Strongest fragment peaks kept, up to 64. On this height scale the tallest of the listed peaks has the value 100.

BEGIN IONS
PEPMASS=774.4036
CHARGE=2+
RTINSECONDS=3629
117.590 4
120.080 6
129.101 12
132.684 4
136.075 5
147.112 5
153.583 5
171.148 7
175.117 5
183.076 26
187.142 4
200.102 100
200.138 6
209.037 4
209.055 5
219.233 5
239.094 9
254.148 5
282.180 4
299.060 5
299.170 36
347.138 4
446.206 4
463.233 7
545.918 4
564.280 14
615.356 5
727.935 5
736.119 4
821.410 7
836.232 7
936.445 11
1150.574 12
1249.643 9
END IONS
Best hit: AQVVTLDSAVTNMAK (99%)
Mods: none; Formula: C65H114N18O23S; Calculated mass: 1546.8025 Da; Precursor mass error: -6.4 ppm; Share of listed intensity explained: 71%; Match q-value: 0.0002; Protein's organism: Nitrospira moscoviensis; Stretches of unproven order: A1-Q2, T5-L6, S8-V10, N12-A14
Matched peaks: [(147.112, "y1+"), (463.233, "y4+"), (564.280, "y5+"), (821.410, "y8+"), (936.445, "y9+"), (1150.574, "y11+"), (1249.643, "y12+"), (200.102, "b2+"), (299.170, "b3+"), (129.101, "y1-H2O+"), (200.138, "y2-H2O+"), (446.206, "y4-NH3+"), (183.076, "b2-NH3+"), (347.138, "internal-TNM")]

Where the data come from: The sample under study is from Nitrospira moscoviensis. Recorded for this sample: run type: fraction series; strain: M-1; genome: NZ_CP011801.1; material: cells; medium: NOB mineral salts medium with nitrite; setting: membrane bioreactor, steady state; extract: soluble protein fraction, high pH reversed-phase fractionated; fraction: high pH fraction 5. Proteins were digested with trypsin. The instrument in this experiment was Q Exactive.